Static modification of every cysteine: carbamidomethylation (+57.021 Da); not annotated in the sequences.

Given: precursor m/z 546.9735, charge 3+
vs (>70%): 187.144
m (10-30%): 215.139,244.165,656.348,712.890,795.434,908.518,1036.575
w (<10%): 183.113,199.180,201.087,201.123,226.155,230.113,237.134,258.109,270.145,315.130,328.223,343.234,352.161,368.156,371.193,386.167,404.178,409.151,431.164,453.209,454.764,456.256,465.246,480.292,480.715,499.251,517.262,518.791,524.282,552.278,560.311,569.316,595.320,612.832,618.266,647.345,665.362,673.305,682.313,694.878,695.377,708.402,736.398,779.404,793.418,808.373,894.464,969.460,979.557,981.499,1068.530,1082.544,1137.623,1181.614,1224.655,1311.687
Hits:
  TIISSTGALSLDHVPK (prob. 0.99)
Error: -0.1 ppm; Backbone bonds with an ion: 13 of 15; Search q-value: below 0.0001; Protein match: Dihydrolipoamide dehydrogenase (CTHT_0048590, G0SB20); Location: 196-211; Observed mass: 1637.899 Da; Stretches of unproven order: T1-I2, P15-K16
Fragment matches:
183.113: internal IS-H2O
187.144: a2
201.123: internal IS
215.139: b2
226.155: y2-H2O
230.113: internal TGA
237.134: internal HV
244.165: y2
328.223: b3
343.234: y3
352.161: internal DHV
453.209: internal SLDH
454.764: y8^2
465.246: internal LDHV
480.292: y4
518.791: y10^2
560.311: y11-H2O^2
569.316: y11^2
595.320: y5
612.832: y12^2
647.345: y13-H2O^2
656.348: y13^2
708.402: y6
712.890: y14^2
795.434: y7
908.518: y8
979.557: y9
1036.575: y10
1137.623: y11
1224.655: y12
1311.687: y13

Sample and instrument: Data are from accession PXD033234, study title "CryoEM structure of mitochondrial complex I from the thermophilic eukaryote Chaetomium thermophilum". The biological source of the sample is Thermochaetoides thermophila. Digested with trypsin. Precursors were fragmented using HCD; instrument: Orbitrap Fusion Lumos.